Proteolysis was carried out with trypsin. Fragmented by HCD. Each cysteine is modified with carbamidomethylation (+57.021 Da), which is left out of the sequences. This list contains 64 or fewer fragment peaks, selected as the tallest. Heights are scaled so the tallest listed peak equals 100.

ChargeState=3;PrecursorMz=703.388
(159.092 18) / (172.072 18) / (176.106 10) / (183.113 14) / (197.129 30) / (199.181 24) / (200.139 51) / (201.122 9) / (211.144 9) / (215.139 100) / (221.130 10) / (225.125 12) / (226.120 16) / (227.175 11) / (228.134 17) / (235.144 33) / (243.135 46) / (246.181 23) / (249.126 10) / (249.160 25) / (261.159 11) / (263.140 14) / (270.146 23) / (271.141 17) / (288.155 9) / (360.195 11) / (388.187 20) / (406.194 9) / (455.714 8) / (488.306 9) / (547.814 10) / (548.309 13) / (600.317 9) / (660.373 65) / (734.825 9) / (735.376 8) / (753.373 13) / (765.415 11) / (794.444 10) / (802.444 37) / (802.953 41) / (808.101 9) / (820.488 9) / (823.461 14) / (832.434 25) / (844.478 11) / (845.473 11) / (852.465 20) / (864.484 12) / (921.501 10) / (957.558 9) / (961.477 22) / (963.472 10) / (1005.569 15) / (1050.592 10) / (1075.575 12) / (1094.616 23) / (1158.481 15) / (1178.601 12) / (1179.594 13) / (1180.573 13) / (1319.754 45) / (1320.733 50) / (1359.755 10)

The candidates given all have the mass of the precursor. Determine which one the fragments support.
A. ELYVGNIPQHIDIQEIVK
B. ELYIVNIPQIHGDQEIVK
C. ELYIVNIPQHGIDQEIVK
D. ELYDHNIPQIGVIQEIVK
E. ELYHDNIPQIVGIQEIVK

A, sequence ELYVGNIPQHIDIQEIVK. b and y ions matched in the spectrum: 11 for A, 6 for B, 6 for C, 4 for D and 4 for E.

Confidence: 99%
Interpreted peaks: {"215.139": "a2", "225.125": "b2-H2O", "243.135": "b2", "246.181": "y2", "271.141": "internal-VGN", "388.187": "b3-H2O", "406.194": "b3", "488.306": "y4", "547.814": "y9^2", "660.373": "y11^2", "765.415": "y13-NH3^2", "802.444": "y14^2", "802.953": "y14^2 iso1", "844.478": "y7", "845.473": "y7 iso1", "957.558": "y8", "1094.616": "y9", "1319.754": "y11"}